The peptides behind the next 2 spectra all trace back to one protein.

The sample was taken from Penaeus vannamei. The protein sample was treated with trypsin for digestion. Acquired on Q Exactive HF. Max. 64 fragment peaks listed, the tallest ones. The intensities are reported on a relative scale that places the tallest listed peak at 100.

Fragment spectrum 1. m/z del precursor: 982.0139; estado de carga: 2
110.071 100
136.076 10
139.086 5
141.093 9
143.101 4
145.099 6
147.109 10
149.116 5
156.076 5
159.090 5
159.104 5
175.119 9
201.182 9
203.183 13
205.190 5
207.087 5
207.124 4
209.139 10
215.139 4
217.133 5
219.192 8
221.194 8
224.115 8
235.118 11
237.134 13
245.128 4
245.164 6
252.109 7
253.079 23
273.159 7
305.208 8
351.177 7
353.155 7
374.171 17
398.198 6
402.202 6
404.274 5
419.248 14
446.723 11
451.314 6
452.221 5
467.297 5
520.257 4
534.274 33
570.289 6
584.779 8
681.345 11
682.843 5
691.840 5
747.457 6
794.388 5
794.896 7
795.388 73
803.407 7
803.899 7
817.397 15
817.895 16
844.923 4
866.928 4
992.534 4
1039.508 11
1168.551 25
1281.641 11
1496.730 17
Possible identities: {"(itraq8)-NDFNPFEITNHVVL": "99%"}
Peak assignments:
  110.071 imm. H
  795.388 b4
  534.274 b2
  1168.551 b7
  374.171 internal-PFE
  1496.730 b10
  817.895 b11^2 isotope
  817.397 b11^2
  419.248 b1
  237.134 internal-HV
  681.345 b3
  1039.508 b6
  1281.641 b8
  209.139 internal-HV-28
  224.115 internal-NH-28
  252.109 internal-NH
  353.155 internal-TNH
  351.177 internal-NHV
  452.221 internal-TNHV
  217.133 internal-PF-28
  467.297 y4
  245.128 internal-PF
  215.139 internal-IT
  866.928 b12^2

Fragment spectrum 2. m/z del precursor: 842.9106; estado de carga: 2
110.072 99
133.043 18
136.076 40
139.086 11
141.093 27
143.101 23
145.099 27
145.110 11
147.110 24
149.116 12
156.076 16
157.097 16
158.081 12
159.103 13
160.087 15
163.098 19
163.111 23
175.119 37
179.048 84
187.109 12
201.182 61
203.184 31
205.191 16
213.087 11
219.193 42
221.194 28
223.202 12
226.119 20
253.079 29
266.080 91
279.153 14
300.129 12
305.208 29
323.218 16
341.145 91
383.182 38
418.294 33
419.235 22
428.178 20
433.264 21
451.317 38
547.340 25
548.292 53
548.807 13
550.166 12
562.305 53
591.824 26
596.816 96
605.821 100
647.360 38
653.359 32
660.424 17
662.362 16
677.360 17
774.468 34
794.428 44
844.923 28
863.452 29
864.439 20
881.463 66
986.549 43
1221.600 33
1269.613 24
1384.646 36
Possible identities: {"(itraq8)-QDVFSPQDVVSC(cam)": "99%"}
Peak assignments:
  266.080 y2
  341.145 internal-PQD
  179.048 y1
  881.463 b5
  548.292 b2
  794.428 b4
  647.360 b3
  1221.600 b8
  305.208 cleaved tag
  863.452 b5-18
  433.264 b1
  428.178 internal-SPQD
  864.439 b5-17
  133.043 imm. C(cam)

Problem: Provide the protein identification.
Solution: Dipeptidyl peptidase 1 (C7M84_002198, A0A3R7PQ19).

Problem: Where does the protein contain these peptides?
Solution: QDVFSPQDVVSC (173-184), NDFNPFEITNHVVL (288-301).

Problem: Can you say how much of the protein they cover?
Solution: Coverage = 26/354 residues = 7%.